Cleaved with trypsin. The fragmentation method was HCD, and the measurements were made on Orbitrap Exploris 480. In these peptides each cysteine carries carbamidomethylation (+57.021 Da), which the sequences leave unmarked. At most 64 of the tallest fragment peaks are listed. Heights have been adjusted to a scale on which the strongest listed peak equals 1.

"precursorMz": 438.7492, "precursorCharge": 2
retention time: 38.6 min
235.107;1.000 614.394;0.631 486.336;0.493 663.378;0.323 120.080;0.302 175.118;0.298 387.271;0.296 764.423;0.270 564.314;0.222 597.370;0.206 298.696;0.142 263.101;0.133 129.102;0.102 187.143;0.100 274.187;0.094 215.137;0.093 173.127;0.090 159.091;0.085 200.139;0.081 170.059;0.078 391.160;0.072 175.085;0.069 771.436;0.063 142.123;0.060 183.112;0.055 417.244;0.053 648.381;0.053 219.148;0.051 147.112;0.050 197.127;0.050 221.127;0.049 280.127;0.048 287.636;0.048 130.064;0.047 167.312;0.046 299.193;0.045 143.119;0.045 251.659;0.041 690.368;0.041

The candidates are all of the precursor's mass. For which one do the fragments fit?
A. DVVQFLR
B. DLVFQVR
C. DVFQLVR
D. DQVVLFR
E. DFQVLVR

E. b and y ions matched in the spectrum: 1 for A, 3 for B, 3 for C, 1 for D and 7 for E.

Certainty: 99%
Ion assignments: 120.080: immonium F; 175.118: y1; 235.107: a2; 263.101: b2; 274.187: y2; 387.271: y3; 391.160: b3; 486.336: y4; 597.370: y5-17; 614.394: y5